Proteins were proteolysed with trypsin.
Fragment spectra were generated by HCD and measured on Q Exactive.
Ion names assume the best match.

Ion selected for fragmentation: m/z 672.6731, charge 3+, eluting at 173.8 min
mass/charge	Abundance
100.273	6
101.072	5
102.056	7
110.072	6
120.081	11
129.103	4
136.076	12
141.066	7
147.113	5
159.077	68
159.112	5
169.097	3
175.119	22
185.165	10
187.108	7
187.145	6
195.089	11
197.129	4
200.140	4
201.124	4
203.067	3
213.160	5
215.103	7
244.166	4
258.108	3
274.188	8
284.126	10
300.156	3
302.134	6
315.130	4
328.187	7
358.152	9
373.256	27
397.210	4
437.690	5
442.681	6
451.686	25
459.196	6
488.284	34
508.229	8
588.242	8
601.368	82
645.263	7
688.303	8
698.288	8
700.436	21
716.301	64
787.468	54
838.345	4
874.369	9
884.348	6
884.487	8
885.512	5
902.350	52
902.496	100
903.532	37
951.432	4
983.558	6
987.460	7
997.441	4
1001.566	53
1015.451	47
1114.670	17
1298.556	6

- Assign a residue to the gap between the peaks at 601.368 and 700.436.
  Here the gap is 99.068, a match for valine (V) with its residue mass of 99.068.

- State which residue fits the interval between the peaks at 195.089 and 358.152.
  Taking the difference yields 163.063, in agreement with tyrosine (Y), residue mass 163.063.

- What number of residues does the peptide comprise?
  The peptide is 18 residues long.

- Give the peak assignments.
  902.496 → y8+
601.368 → y5+
716.301 → b7+
787.468 → y7+
1001.566 → y9+
1015.451 → b9+
488.284 → y4+
373.256 → y3+
451.686 → b8++
175.119 → y1+
700.436 → y6+
136.076 → Imm-Y
195.089 → b2+
185.165 → LV-CO internal
284.126 → VDS-H2O internal
358.152 → b3+
884.487 → y8-H2O+
698.288 → b7-H2O+
508.229 → b9++
274.188 → y2+
688.303 → a7+
588.242 → b5+
645.263 → b6+
215.103 → VD internal
102.056 → Imm-E
187.108 → SV internal
987.460 → a9+
328.187 → LVD internal
459.196 → b4+
110.072 → Imm-H
442.681 → b8-H2O++
1298.556 → b12-H2O+
884.348 → b8-H2O+
983.558 → y9-H2O+
302.134 → VDS internal
213.160 → LV internal
159.112 → SV-CO internal
315.130 → GAE(cam) internal
997.441 → b9-H2O+
169.097 → SV-H2O internal
258.108 → AE(cam) internal
300.156 → E(cam)L internal
203.067 → DS internal

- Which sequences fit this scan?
  GHYTEGAE(cam)LVDSVLDVVR
ID confidence: 0.90